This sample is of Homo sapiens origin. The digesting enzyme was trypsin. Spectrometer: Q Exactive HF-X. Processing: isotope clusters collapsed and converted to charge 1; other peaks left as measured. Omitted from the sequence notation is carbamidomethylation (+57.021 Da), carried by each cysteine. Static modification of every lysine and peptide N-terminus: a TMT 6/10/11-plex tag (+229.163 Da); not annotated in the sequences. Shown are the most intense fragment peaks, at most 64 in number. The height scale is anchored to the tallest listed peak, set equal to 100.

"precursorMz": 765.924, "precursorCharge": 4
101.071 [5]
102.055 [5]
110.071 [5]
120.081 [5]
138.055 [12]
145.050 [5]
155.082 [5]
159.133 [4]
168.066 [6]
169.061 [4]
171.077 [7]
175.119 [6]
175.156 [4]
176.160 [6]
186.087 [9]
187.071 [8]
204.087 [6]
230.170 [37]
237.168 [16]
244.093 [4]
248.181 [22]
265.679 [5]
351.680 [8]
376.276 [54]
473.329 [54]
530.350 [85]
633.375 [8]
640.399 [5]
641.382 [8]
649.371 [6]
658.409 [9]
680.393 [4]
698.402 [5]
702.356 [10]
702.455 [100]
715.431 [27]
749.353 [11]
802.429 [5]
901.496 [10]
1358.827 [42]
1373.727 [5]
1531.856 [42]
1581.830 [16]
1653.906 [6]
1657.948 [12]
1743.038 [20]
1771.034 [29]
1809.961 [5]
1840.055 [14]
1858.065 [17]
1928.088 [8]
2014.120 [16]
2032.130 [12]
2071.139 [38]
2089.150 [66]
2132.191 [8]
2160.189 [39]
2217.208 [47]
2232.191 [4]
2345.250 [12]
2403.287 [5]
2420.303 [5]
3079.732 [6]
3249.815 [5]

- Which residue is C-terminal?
  K = lysine.

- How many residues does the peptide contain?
  Residues: 23.

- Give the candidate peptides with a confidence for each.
  KDPSKN(deam)QGGGLSSSGAGEGQGPK
Posterior probability: 95%

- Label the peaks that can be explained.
  702.455 b2+, 530.350 y3+, 2089.150 b15+, 473.329 y2+, 376.276 y1+, 2217.208 b17+, 1358.827 b6+, 2160.189 b16+, 2071.139 b15-H2O+, 230.170 cleaved tag, 1771.034 b11+, 715.431 y5+, 1743.038 a11+, 1858.065 b12+, 2014.120 b14-H2O+, 237.168 y2++, 1840.055 b12-H2O+, 1657.948 b10+, 2032.130 b14+, 901.496 y7+, 658.409 y4+, 186.087 int. QG, 2132.191 a16+, 187.071 int. GE, 641.382 y4-NH3+, 640.399 y4-H2O+, 155.082 int. GP, 698.402 y5-NH3+, 101.071 imm Q, 102.055 imm E, 2403.287 b19+, 265.679 y3++, 169.061 int. GE-H2O, 244.093 int. N(deam)Q